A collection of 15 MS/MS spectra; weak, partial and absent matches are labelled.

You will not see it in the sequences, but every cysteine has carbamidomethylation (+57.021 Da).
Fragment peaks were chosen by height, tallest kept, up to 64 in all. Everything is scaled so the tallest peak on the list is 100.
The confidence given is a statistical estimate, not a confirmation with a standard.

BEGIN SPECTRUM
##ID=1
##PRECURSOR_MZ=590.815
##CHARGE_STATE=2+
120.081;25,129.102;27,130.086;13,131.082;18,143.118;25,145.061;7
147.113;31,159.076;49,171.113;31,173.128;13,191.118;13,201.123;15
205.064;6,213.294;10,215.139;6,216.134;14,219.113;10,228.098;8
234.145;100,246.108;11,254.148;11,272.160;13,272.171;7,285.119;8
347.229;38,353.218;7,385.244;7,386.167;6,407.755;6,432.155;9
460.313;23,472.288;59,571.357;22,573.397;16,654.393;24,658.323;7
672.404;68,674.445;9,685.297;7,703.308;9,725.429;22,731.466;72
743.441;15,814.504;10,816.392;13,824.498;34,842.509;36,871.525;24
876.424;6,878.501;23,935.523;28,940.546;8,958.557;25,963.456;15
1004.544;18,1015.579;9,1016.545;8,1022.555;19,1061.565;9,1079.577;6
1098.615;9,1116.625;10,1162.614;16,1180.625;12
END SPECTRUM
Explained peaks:
  147.113 y1 +K
  234.145 y2 +S
  347.229 y3 +I
  460.313 y4 +L
  573.397 y5 +L
  674.445 y6 +T
  731.466 y7 +G
  878.501 y8 +M[Oxidation]
  935.523 y9 +G
  1022.555 y10 +S
  1079.577 y11 +G
  159.076 b2 +TG
  246.108 b3 +S
  129.102 y1-H2O
  130.086 y1-NH3
  216.134 y2-H2O
  814.504 y8-CH4SO
  871.525 y9-CH4SO
  958.557 y10-CH4SO
  1004.544 y10-H2O
  1015.579 y11-CH4SO
  1061.565 y11-H2O
  228.098 b3-H2O
  285.119 b4-H2O
  386.167 b5-CH4SO
  432.155 b5-H2O
  703.308 b8-H2O
  816.392 b9-H2O
  131.082 a2
  1180.625 precursor
  145.061 int GS
  173.128 int IS-CO
  201.123 int IS
  205.064 int GM[Oxidation]
  215.139 int TL
  254.148 int GTL-H2O
  272.160 int GTL
  385.244 int GTLL
Best match: TGSGM[Oxidation]GTLLISK [50%] / TGSGM[Oxidation]GTLLLSK [50%]
The I/L forms fit the peaks equally well.

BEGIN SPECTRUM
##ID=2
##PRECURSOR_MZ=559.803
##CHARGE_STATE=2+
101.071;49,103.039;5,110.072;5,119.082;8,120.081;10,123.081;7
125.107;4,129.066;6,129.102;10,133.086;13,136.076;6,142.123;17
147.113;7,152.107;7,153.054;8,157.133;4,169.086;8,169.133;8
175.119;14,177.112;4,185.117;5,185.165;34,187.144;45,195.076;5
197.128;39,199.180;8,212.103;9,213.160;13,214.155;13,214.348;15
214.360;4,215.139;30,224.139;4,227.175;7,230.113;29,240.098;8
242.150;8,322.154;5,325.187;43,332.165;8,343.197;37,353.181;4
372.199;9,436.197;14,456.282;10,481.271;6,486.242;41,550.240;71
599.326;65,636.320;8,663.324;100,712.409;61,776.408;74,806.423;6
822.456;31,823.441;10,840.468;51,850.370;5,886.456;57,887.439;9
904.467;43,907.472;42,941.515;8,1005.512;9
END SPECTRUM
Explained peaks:
  175.119 y1 +R
  322.154 y2 +M[Oxidation]
  436.197 y3 +N
  550.240 y4 +N
  663.324 y5 +L
  332.165 y5++
  776.408 y6 +L
  904.467 y7 +Q
  1005.512 y8 +T
  215.139 b2 +LT
  343.197 b3 +Q
  456.282 b4 +L
  372.199 y3-CH4SO
  486.242 y4-CH4SO
  599.326 y5-CH4SO
  712.409 y6-CH4SO
  840.468 y7-CH4SO
  887.439 y7-NH3
  941.515 y8-CH4SO
  197.128 b2-H2O
  325.187 b3-H2O
  187.144 a2
  199.180 int LL-CO
  212.103 int TQ-H2O
  214.155 int QL-CO
  227.175 int LL
  230.113 int TQ
  242.150 int QL
  101.071 Q immonium
Best match: LTQLLNNM[Oxidation]R [99%]

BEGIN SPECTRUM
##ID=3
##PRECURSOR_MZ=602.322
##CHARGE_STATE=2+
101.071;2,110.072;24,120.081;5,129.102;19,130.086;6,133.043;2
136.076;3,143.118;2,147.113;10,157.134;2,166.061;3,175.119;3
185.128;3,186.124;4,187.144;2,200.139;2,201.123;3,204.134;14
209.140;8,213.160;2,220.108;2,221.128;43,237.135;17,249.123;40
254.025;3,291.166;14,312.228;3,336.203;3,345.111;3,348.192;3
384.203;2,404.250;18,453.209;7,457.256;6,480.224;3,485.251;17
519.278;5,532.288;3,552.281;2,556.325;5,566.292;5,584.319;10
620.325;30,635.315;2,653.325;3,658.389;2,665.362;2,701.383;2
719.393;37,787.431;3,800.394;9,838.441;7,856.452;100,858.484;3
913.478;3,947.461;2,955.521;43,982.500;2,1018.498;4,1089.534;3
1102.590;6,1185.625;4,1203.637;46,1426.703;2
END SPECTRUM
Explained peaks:
  147.113 y1 +K
  204.134 y2 +G
  291.166 y3 +S
  404.250 y4 +L
  519.278 y5 +D
  620.325 y6 +T
  719.393 y7 +V
  856.452 y8 +H
  955.521 y9 +V
  1102.590 y10 +F
  249.123 b2 +TF
  348.192 b3 +V
  485.251 b4 +H
  584.319 b5 +V
  800.394 b7 +TD
  913.478 b8 +L
  129.102 y1-H2O
  130.086 y1-NH3
  186.124 y2-H2O
  701.383 y7-H2O
  838.441 y8-H2O
  982.500 b9-H2O
  221.128 a2
  457.256 a4
  556.325 a5
  1203.637 precursor
  201.123 int VT
  209.140 int VH-CO
  237.135 int VH
  336.203 int VHV
  384.203 int FVH
  453.209 int HVTD
  110.072 H immonium
  120.081 F immonium
Best match: TFVHVTDLSGK [99%]

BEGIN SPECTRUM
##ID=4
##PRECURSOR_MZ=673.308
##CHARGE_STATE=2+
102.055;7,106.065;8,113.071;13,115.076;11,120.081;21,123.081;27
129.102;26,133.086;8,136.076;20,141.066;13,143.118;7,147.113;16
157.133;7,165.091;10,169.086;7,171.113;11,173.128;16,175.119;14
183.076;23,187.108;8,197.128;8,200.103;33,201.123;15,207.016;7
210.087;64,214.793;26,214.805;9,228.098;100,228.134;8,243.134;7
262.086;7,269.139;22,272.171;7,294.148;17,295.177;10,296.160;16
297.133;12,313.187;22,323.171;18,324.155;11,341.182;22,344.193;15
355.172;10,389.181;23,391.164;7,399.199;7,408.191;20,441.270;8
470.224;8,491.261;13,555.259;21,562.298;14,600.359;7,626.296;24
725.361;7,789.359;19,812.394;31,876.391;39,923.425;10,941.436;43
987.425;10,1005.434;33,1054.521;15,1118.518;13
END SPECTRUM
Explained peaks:
  147.113 y1 +K
  294.148 y2 +M[Oxidation]
  408.191 y3 +N
  555.259 y4 +F
  626.296 y5 +A
  789.359 y6 +Y
  876.391 y7 +S
  1005.434 y8 +E
  1118.518 y9 +L
  141.066 b1 +[Delta:H(2)C(2)]-N
  228.098 b2 +S
  341.182 b3 +L
  470.224 b4 +E
  129.102 y1-H2O
  344.193 y3-CH4SO
  391.164 y3-NH3
  491.261 y4-CH4SO
  562.298 y5-CH4SO
  725.361 y6-CH4SO
  812.394 y7-CH4SO
  941.436 y8-CH4SO
  987.425 y8-H2O
  1054.521 y9-CH4SO
  210.087 b2-H2O
  323.171 b3-H2O
  324.155 b3-NH3
  113.071 a1
  200.103 a2
  313.187 a3
  173.128 int SL-CO
  201.123 int SL
  243.134 int LE
  262.086 int NM[Oxidation]
  102.055 E immonium
  120.081 F immonium
  136.076 Y immonium
Best match: [Delta:H(2)C(2)]-NSLESYAFNM[Oxidation]K [90%]

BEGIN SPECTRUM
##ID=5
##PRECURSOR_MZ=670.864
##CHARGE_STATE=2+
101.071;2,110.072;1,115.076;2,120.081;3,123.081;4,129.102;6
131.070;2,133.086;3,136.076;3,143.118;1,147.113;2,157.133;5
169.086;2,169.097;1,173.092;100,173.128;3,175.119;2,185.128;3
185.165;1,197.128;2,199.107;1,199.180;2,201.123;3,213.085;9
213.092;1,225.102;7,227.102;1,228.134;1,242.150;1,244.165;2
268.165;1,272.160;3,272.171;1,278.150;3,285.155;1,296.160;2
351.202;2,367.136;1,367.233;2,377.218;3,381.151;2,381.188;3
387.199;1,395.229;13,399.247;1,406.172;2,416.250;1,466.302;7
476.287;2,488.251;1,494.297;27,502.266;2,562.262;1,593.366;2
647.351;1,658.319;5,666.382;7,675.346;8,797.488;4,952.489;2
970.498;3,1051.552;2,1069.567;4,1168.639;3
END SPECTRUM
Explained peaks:
  173.092 y2 +PG
  272.160 y3 +V
  666.382 y7
  675.346 b6
  970.498 b9 +PPT
  1069.567 b10 +V
  1168.639 b11 +V
  658.319 b6-NH3
  952.489 b9-H2O
  1051.552 b10-H2O
  129.102 a2
  647.351 a6
  173.128 int TV-CO
  197.128 int VP
  199.107 int PT
  201.123 int TV
  228.134 int IN
  278.150 int PPT-H2O
  285.155 int GIN
  296.160 int PPT
  395.229 int PPTV
  406.172 int NYQ
  494.297 int PPTVV
  101.071 Q immonium
  136.076 Y immonium
Best match: VGINYQPPTVVPG [65%]

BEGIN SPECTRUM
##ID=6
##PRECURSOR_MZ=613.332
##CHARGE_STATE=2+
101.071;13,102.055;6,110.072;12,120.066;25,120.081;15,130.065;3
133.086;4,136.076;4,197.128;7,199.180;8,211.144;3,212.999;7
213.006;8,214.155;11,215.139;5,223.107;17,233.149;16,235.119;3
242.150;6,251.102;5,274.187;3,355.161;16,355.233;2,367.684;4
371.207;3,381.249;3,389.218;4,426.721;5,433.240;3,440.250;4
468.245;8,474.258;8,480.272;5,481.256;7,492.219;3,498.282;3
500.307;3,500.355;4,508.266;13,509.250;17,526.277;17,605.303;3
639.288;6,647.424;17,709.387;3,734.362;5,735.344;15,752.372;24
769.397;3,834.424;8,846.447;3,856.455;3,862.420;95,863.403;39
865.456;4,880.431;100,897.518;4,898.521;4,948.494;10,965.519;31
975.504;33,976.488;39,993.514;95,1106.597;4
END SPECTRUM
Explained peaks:
  120.066 y1 +T
  233.149 y2 +I
  242.150 b2 +QL
  389.218 b3 +F
  526.277 b4 +H
  752.372 b6 +PE
  880.431 b7 +Q
  993.514 b8 +L
  1106.597 b9 +I
  102.055 y1-H2O
  215.139 y2-H2O
  371.207 b3-H2O
  508.266 b4-H2O
  509.250 b4-NH3
  734.362 b6-H2O
  735.344 b6-NH3
  367.684 b6-H2O++
  862.420 b7-H2O
  863.403 b7-NH3
  975.504 b8-H2O
  976.488 b8-NH3
  101.071 a1
  214.155 a2
  498.282 a4
  965.519 a8
  235.119 int HP
  355.161 int PEQ
  355.233 int QLI
  468.245 int PEQL
  492.219 int HPEQ
  110.072 H immonium
  120.081 F immonium
Best match: QLFHPEQLIT [80%] / QIFHPEQLIT [15%]
The I/L forms fit the peaks equally well.

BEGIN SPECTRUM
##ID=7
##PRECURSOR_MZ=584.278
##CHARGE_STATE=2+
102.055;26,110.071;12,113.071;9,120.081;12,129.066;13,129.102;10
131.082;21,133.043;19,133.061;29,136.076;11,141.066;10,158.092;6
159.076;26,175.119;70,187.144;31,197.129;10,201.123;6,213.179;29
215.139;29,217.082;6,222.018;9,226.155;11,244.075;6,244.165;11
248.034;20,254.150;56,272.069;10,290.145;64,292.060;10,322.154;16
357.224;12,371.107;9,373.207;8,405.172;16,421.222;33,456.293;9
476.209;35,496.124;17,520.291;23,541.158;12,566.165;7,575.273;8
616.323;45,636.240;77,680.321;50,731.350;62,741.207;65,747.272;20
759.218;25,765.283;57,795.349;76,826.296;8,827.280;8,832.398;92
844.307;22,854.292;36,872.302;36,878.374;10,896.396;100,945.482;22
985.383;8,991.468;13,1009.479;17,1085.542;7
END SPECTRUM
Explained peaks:
  175.119 y1 +R
  322.154 y2 +M[Oxidation]
  421.222 y3 +V
  520.291 y4 +V
  680.321 y5 +C
  795.349 y6 +D
  896.396 y7 +T
  1009.479 y8 +L
  159.076 b2 +GT
  373.207 b4 +LT
  158.092 y1-NH3
  357.224 y3-CH4SO
  456.293 y4-CH4SO
  616.323 y5-CH4SO
  731.350 y6-CH4SO
  832.398 y7-CH4SO
  945.482 y8-CH4SO
  991.468 y8-H2O
  141.066 b2-H2O
  254.150 b3-H2O
  131.082 a2
  244.165 a3
  575.273 precursor-H2O++
  133.043 C(cam) immonium
Best match: GTLTDCVVM[Oxidation]R [99%]

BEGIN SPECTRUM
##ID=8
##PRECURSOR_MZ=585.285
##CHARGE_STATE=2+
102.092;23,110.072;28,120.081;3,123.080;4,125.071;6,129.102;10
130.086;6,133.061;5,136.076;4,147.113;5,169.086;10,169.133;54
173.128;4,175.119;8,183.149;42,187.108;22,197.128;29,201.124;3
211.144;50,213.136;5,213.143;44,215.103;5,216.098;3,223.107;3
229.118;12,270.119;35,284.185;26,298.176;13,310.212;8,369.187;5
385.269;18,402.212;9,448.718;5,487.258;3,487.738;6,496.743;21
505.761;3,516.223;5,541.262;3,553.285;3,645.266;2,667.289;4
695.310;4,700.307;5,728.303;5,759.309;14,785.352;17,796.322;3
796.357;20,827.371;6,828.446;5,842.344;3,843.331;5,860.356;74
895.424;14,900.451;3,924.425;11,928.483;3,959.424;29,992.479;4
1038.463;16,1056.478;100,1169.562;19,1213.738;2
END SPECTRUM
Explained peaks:
  133.061 y1 +N
  270.119 y2 +H
  369.187 y3 +V
  516.223 y4 +M[Oxidation]
  645.266 y5 +E
  759.309 y6 +N
  860.356 y7 +T
  959.424 y8 +V
  1056.478 y9 +P
  211.144 b2 +LP
  310.212 b3 +V
  900.451 b8
  695.310 y6-CH4SO
  796.357 y7-CH4SO
  842.344 y7-H2O
  843.331 y7-NH3
  895.424 y8-CH4SO
  992.479 y9-CH4SO
  1038.463 y9-H2O
  183.149 a2
  553.285 precursor-CH4SO++
  1169.562 precursor
  169.133 int PV-CO
  173.128 int VT-CO
  197.128 int PV
  201.124 int VT
  216.098 int TN
  298.176 int PVT
  541.262 int PVTNE
  110.072 H immonium
Best match: LPVTNEM[Oxidation]VHN [99%]

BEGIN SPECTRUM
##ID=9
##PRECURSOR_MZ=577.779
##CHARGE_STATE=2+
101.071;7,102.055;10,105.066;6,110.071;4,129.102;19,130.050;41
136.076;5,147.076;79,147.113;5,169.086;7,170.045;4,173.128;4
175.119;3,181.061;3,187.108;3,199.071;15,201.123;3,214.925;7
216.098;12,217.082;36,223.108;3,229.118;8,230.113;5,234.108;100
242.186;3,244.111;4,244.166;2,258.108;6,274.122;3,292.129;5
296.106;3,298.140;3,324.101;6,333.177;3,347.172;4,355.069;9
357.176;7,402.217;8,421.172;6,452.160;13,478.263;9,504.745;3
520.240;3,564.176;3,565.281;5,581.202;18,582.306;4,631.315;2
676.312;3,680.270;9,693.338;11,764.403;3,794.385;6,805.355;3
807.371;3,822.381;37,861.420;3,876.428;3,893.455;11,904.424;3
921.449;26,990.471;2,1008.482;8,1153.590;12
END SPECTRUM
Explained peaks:
  147.076 y1 +Q
  234.108 y2 +S
  333.177 y3 +V
  242.186 b2 +KI
  402.217 b3 +C
  565.281 b4 +Y
  693.338 b5 +Q
  347.172 b5++
  822.381 b6 +E
  921.449 b7 +V
  1008.482 b8 +S
  504.745 b8++
  130.050 y1-NH3
  216.098 y2-H2O
  217.082 y2-NH3
  676.312 b5-NH3
  805.355 b6-NH3
  904.424 b7-NH3
  990.471 b8-H2O
  794.385 a6
  893.455 a7
  187.108 int VS
  201.123 int EV-CO
  229.118 int EV
  230.113 int QE-CO
  258.108 int QE
  274.122 int IC
  292.129 int YQ
  296.106 int CY-CO
  324.101 int CY
  357.176 int QEV
  421.172 int YQE
  452.160 int CYQ
  520.240 int YQEV
  581.202 int CYQE
  101.071 Q immonium
  102.055 E immonium
  136.076 Y immonium
Best match: KICYQEVSQ [99%]

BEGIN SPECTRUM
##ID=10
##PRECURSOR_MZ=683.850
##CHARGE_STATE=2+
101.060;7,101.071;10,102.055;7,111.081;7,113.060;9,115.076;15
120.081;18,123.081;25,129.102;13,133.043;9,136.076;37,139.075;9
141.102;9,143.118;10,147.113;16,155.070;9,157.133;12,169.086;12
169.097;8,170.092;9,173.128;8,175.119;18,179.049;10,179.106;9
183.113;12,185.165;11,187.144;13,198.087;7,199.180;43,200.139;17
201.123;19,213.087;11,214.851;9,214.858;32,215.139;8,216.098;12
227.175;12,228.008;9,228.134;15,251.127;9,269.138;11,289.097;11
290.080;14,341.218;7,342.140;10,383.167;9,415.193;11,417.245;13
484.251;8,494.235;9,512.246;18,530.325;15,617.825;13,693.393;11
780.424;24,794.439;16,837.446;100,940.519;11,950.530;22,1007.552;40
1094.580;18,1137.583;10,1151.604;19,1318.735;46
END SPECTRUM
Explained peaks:
  175.119 y1 +R
  417.245 y3 +LE
  530.325 y4 +L
  693.393 y5 +Y
  780.424 y6 +S
  837.446 y7 +G
  950.530 y8 +L
  1007.552 y9 +G
  1094.580 y10 +S
  1151.604 y11 +G
  216.098 b3 +GGT
  617.825 y12-H2O++
  198.087 b3-H2O
  342.140 b5-H2O
  512.246 b7-H2O
  228.134 int GLG
  102.055 E immonium
  136.076 Y immonium
Best match: GGTGSGLGSYLLER [99%]

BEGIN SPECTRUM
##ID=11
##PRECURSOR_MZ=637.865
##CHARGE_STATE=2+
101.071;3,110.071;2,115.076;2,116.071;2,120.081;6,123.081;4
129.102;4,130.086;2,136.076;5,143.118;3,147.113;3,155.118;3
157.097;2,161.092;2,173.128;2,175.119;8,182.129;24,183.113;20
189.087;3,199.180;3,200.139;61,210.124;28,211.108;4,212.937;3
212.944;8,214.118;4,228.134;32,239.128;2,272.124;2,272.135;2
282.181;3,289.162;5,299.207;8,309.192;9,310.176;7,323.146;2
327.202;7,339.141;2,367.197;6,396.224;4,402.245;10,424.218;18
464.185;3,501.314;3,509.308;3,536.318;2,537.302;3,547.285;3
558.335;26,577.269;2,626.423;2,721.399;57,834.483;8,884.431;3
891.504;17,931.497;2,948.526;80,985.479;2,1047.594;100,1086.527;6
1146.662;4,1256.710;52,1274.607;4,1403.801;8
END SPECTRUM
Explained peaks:
  175.119 y1 +R
  289.162 y2 +N
  402.245 y3 +L
  501.314 y4 +V
  558.335 y5 +G
  721.399 y6 +Y
  834.483 y7 +I
  891.504 y8 +G
  948.526 y9 +G
  1047.594 y10 +V
  1146.662 y11 +V
  228.134 b2 +QV
  327.202 b3 +V
  272.135 y2-NH3
  931.497 y9-NH3
  210.124 b2-H2O
  211.108 b2-NH3
  309.192 b3-H2O
  310.176 b3-NH3
  367.197 b4-NH3
  424.218 b5-NH3
  536.318 b6-H2O
  537.302 b6-NH3
  101.071 a1
  200.139 a2
  299.207 a3
  129.102 int VG-CO
  157.097 int VG
  214.118 int VGG
  136.076 Y immonium
Best match: QVVGGIYGVLNR [99%]

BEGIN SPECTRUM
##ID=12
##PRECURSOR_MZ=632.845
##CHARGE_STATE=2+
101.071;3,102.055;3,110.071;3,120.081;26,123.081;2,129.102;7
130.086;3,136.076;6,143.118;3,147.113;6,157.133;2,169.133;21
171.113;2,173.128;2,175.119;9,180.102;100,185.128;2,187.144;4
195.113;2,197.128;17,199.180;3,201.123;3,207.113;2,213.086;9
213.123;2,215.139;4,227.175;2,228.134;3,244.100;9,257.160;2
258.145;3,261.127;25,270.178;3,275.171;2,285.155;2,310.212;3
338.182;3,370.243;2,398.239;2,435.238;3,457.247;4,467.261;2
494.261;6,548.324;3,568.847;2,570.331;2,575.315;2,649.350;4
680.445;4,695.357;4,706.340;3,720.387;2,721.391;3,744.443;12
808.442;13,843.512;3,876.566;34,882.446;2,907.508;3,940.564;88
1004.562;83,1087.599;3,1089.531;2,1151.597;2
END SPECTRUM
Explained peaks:
  175.119 y1 +R
  695.357 y5
  808.442 y6 +I
  907.508 y7 +V
  1004.562 y8 +P
  1151.597 y9 +M[Oxidation]
  261.127 b2 +LM[Oxidation]
  457.247 b4 +PV
  570.331 b5 +I
  1087.599 y9-CH4SO
  197.128 b2-CH4SO
  310.212 int PVI
Best match: LM[Oxidation]PVIM[Dioxidation]IIMR [55%] / LM[Oxidation]PVIMIIM[Dioxidation]R [35%]
These differ only in where the modification sits.

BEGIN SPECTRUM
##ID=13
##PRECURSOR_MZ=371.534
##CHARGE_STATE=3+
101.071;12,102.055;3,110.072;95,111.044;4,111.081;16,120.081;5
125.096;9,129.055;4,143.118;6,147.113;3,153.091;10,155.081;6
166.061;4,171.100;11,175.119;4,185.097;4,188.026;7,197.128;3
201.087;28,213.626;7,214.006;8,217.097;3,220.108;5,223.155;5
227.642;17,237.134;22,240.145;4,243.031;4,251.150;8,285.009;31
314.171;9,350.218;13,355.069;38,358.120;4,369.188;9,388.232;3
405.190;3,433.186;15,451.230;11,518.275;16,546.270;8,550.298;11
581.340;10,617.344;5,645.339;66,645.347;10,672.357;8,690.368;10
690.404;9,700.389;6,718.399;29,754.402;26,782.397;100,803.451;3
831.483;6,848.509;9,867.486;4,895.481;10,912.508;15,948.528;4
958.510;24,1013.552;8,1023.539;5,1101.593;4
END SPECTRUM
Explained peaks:
  433.186 b3 +M[Oxidation]RE
  217.097 b3++
  546.270 b4 +I
  645.339 b5 +V
  782.397 b6 +H
  895.481 b7 +I
  1023.539 b8 +Q
  201.087 y2-NH3
  314.171 y3-NH3
  451.230 y4-NH3
  550.298 y5-NH3
  948.528 y8-NH3
  240.145 b2-CH4SO
  369.188 b3-CH4SO
  581.340 b5-CH4SO
  718.399 b6-CH4SO
  831.483 b7-CH4SO
  405.190 a3
  518.275 a4
  617.344 a5
  754.402 a6
  867.486 a7
  223.155 int HI-CO
  237.134 int VH
  251.150 int HI
  350.218 int IVH
  101.071 Q immonium
  102.055 E immonium
  110.072 H immonium
Best match: M[Oxidation]REIVHIQA [50%] / M[Oxidation]REIVHLQA [50%]
The I/L forms fit the peaks equally well.

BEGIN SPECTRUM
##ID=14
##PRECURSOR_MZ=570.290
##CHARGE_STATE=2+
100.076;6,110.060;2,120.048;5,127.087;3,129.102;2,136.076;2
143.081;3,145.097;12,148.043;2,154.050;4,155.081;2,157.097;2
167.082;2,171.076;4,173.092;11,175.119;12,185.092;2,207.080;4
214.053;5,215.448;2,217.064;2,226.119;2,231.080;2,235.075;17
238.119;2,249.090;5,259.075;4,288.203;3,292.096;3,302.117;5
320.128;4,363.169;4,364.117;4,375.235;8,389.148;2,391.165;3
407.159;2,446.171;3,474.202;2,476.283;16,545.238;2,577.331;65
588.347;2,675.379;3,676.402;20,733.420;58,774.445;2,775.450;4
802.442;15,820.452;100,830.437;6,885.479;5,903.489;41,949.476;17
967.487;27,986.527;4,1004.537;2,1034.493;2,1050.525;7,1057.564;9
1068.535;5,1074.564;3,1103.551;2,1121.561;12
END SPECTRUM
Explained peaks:
  175.119 y1 +R
  288.203 y2 +L
  375.235 y3 +S
  476.283 y4 +T
  577.331 y5 +T
  676.402 y6 +V
  733.420 y7 +G
  820.452 y8 +S
  967.487 y9 +M[Oxidation]
  1068.535 y10 +T
  173.092 b2 +AT
  320.128 b3 +M[Oxidation]
  407.159 b4 +S
  802.442 y8-H2O
  903.489 y9-CH4SO
  949.476 y9-H2O
  1004.537 y10-CH4SO
  1050.525 y10-H2O
  155.081 b2-H2O
  302.117 b3-H2O
  389.148 b4-H2O
  446.171 b5-H2O
  545.238 b6-H2O
  145.097 a2
  129.102 int GV-CO
  157.097 int GV
  207.080 int M[Oxidation]S-CO
  217.064 int M[Oxidation]S-H2O
  231.080 int TM[Oxidation]-H2O
  235.075 int M[Oxidation]S
  249.090 int TM[Oxidation]
  292.096 int M[Oxidation]SG
  391.165 int M[Oxidation]SGV
Best match: ATM[Oxidation]SGVTTSLR [99%]

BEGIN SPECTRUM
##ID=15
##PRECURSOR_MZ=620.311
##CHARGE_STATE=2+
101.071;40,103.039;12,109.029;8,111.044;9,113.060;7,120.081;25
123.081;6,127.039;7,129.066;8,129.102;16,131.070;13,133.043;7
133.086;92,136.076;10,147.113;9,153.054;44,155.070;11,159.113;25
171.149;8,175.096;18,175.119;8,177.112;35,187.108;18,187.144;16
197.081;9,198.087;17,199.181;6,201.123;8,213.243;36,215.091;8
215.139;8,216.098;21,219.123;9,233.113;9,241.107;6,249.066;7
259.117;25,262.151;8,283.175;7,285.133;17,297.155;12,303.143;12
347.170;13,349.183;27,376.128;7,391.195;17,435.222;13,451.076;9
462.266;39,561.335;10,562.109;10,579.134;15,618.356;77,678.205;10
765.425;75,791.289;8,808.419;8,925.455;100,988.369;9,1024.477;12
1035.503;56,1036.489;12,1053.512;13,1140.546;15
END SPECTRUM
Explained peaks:
  175.119 y1 +R
  262.151 y2 +S
  349.183 y3 +S
  462.266 y4 +L
  561.335 y5 +V
  618.356 y6 +G
  765.425 y7 +F
  925.455 y8 +C
  1053.512 y9 +Q
  1140.546 y10 +S
  187.108 b2 +VS
  1035.503 y9-H2O
  1036.489 y9-NH3
  297.155 b3-H2O
  159.113 a2
  198.087 int SQ-H2O
  201.123 int LS
  216.098 int SQ
  376.128 int SQC
  101.071 Q immonium
  120.081 F immonium
  133.043 C(cam) immonium
Best match: VSQCFGVLSSR [99%]

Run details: The sample was obtained from Homo sapiens. Protease for the digest: trypsin. Acquisition instrument: Q Exactive HF. Fragments with a clear isotope pattern were recalculated as singly charged ions.